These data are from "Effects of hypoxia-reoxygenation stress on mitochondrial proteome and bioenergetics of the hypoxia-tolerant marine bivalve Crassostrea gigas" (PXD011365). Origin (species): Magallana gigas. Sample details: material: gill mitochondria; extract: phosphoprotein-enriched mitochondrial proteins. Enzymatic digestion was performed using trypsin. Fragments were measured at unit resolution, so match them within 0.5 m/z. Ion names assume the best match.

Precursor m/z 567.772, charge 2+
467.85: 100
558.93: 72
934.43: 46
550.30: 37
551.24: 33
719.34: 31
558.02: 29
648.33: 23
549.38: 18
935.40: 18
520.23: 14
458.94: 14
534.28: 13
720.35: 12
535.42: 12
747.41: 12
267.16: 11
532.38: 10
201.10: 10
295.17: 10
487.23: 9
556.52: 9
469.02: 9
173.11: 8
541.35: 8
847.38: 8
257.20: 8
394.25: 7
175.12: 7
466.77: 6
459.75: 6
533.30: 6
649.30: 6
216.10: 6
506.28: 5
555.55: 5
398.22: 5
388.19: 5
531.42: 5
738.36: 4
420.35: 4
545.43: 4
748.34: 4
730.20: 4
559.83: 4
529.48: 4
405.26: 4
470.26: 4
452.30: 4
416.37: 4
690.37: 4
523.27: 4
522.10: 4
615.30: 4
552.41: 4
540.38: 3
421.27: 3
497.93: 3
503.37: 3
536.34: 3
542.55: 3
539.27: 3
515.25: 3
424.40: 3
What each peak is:
175.12	y1 +R
405.26	y3 +TE
520.23	y4 +D
648.33	y5 +Q
719.34	y6 +A
847.38	y7 +Q
934.43	y8 +S
467.85	y8++
201.10	b2 +SI
487.23	b5 +SQA
615.30	b6 +Q
458.94	y8-H2O++
398.22	b4-H2O
173.11	a2
558.93	parent-H2O++
649.30	y5 M+1
720.35	y6 M+1
935.40	y8 M+1
First choice: SISQAQDTER, probability 99%
Intensity explained: 52% | Backbone bonds with an ion: 7 of 9 | Measured neutral mass: 1133.529 Da